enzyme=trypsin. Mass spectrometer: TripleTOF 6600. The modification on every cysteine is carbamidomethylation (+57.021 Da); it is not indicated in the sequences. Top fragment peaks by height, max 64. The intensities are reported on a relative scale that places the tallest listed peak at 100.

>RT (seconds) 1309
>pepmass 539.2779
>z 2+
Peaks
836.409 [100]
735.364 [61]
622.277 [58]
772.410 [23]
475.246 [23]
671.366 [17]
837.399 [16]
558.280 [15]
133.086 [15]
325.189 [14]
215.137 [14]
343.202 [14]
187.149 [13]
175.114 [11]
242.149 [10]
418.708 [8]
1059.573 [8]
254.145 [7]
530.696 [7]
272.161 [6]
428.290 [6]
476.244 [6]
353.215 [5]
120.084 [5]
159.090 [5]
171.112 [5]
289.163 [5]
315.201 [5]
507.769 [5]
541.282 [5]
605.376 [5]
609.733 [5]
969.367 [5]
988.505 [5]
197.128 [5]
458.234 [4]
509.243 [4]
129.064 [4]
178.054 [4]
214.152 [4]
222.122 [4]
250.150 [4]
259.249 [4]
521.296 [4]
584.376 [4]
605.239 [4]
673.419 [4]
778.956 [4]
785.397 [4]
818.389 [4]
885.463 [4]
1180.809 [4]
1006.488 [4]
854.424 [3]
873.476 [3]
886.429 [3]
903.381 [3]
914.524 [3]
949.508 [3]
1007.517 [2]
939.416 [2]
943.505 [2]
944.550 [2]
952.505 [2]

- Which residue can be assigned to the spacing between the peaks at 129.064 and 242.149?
  A difference of 113.085 is observed; it matches leucine or isoleucine (L/I), residue mass 113.084.

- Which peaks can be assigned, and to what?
  y2 at 289.163 | y3 at 475.246 | y4 at 622.277 | y5 at 735.364 | y6 at 836.409 | y6++ at 418.708 | y7 at 949.508 | b2 at 129.064 | b3 at 242.149 | b4 at 343.202 | y4-CH4SO at 558.280 | y4-NH3 at 605.239 | y5-CH4SO at 671.366 | y6-CH4SO at 772.410 | y6-H2O at 818.389 | y8-H2O at 988.505 | b4-H2O at 325.189 | b8-NH3 at 886.429 | a3 at 214.152 | a4 at 315.201 | internal GL at 171.112 | internal GLT at 272.161 | imm. W at 159.090

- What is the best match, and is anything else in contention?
  AGLTLM[Oxidation]WNR
How sure: confident

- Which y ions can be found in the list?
  y2, y3, y4, y5, y6 and y7.

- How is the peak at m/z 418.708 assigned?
  m/z 418.708 is identified as y6++, representing the last 6 residues (TLMWNR), charge 2+.

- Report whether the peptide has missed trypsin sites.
  Missed sites: 0.